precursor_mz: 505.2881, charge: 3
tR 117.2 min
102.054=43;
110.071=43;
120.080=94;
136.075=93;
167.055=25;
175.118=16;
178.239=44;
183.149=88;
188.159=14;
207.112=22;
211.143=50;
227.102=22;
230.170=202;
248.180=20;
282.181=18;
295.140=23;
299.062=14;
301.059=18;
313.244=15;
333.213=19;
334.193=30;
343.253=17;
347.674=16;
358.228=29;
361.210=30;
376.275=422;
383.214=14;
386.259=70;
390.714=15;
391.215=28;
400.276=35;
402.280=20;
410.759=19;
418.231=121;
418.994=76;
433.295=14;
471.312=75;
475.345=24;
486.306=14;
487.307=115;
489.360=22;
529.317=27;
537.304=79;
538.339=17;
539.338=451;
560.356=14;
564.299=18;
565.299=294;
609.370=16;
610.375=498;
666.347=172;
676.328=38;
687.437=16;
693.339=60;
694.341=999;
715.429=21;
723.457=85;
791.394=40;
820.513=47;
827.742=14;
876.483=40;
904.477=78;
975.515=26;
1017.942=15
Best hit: [TMT6plex]-MGFEPLAYK[TMT6plex], probability 99%
Chemical formula: C66[13C]8H114N12[15N]2O17S
Theoretical neutral mass: 1512.8416 Da
Measured neutral mass: 1512.842 Da
Order not fixed by the main ion series: none
Peak identities: 102.054 -> imm E; 120.080 -> imm F; 136.075 -> imm Y; 183.149 -> internal PL-CO; 211.143 -> internal PL; 227.102 -> internal EP; 230.170 -> whole tag; 282.181 -> internal PLA; 333.213 -> a1; 361.210 -> b1; 376.275 -> y1; 410.759 -> y5^2; 418.231 -> b2; 537.304 -> a3; 539.338 -> y2; 565.299 -> b3; 610.375 -> y3; 666.347 -> a4; 676.328 -> b4-H2O; 694.341 -> b4; 723.457 -> y4; 791.394 -> b5; 820.513 -> y5; 876.483 -> a6; 904.477 -> b6; 975.515 -> b7

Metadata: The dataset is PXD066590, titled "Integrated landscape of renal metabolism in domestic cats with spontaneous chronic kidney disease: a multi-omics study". The specimen is from Felis catus. Digestion of the proteins employed trypsin. Instrument for these spectra: Orbitrap Fusion Lumos.